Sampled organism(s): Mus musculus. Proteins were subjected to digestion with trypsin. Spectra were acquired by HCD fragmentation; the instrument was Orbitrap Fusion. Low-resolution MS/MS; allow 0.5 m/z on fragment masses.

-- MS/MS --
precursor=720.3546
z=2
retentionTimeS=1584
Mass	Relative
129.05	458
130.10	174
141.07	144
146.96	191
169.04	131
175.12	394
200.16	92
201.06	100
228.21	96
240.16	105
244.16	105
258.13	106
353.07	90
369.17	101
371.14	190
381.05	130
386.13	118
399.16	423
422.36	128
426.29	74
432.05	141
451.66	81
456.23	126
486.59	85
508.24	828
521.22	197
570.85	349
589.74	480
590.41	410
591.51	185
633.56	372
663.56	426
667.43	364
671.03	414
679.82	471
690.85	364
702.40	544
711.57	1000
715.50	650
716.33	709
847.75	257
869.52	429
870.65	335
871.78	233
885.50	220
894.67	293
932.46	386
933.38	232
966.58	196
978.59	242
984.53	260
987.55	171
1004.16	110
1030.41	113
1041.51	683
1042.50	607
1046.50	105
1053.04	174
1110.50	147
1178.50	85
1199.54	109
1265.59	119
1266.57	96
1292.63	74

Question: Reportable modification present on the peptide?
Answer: Modifications to report: none.

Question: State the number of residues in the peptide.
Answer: Peptide length = 13 residues.

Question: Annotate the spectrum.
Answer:
508.24,y4
869.52,y7 +TFL
984.53,y8 +D
1041.51,y9 +G
521.22,y9²⁺
1178.50,y10 +H
589.74,y10²⁺
399.16,b4
456.23,b5 +G
932.46,b9
426.29,y7-H2O²⁺
966.58,y8-H2O
244.16,b3-H2O
146.96,a2
371.14,a4
175.12,y1 or b2
633.56,y11²⁺ or b12²⁺
1265.59,y11 or b12
711.57,p-H2O²⁺
933.38,b9 M+1

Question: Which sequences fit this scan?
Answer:
1. SSSHGDTFLPHVR	confident

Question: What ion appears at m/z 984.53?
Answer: The peak at m/z 984.53 belongs to y8, i.e. the last 8 residues (DTFLPHVR), charge 1+.